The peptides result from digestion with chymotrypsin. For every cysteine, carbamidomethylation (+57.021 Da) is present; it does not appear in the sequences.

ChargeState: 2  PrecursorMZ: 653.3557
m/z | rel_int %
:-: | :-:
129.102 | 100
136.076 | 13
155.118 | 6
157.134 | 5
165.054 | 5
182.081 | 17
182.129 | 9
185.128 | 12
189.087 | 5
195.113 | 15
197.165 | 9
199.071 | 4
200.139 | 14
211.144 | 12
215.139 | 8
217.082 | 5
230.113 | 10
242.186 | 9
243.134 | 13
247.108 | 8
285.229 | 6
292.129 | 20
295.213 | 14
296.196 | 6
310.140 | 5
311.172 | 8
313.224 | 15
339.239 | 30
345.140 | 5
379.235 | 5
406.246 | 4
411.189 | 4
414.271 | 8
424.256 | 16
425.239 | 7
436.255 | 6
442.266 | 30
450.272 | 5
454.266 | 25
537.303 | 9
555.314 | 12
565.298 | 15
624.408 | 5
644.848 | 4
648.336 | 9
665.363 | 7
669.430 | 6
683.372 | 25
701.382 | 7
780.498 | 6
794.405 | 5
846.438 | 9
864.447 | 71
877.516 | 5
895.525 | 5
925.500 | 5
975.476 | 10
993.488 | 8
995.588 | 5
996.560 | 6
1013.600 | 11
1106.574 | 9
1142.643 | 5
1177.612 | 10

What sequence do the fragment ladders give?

A precursor at m/z 653.3557 with charge 2+ means a neutral mass of 1304.697 Da.

Start at 19.018 (water plus a proton) and follow the y series from the C-terminus:
y1 182.081: +163.063 = Y
y2 310.140: +128.059 = Q
y3 411.189: +101.049 = T
y? 864.447: +453.258 = a gap (residues unknown)
y? 993.488: +129.041 = E
y? 1106.574: +113.086 = L/I
y? 1177.612: +71.038 = A
Difference between MH+ and the last y ion: 128.09 = K

With a proton (1.007) as the starting point, the b ladder from the N-terminus reads:
b2 200.139: +199.132 = a gap consistent with A + K
b3 313.224: +113.085 = L/I
b4 442.266: +129.042 = E
b? 780.498: +338.232 = a gap (residues unknown)
b? 895.525: +115.027 = D
From the final b ion to the full peptide (MH+, water subtracted): 392.17 = a gap (residues unknown)

So far the sequence reads KALE<338.232>DTQY, with masses in place of the unread parts. Mass does not tell L from I, so L stands for either.

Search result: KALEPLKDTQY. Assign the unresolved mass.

The gap of 338.232 is PLK, calculated 338.232.
Total: 1304.698 Da calculated, 1304.697 Da from the precursor.

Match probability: 0.99
Fragment matches: 136.076 is Imm-Y, 182.081 is y1, 182.129 is b2-H2O, 200.139 is b2, 285.229 is a3, 292.129 is y2-H2O, 295.213 is b3-H2O, 296.196 is b3-NH3, 310.140 is y2, 313.224 is b3, 339.239 is int(PLK), 345.140 is int(DTQ), 411.189 is y3, 414.271 is a4, 424.256 is b4-H2O, 425.239 is b4-NH3, 442.266 is b4, 454.266 is int(PLKD), 555.314 is int(PLKDT), 644.848 is parent-NH3++, 683.372 is int(PLKDTQ), 780.498 is b7, 846.438 is y7-H2O, 864.447 is y7, 877.516 is b8-H2O, 895.525 is b8, 975.476 is y8-H2O, 993.488 is y8, 1106.574 is y9, 1177.612 is y10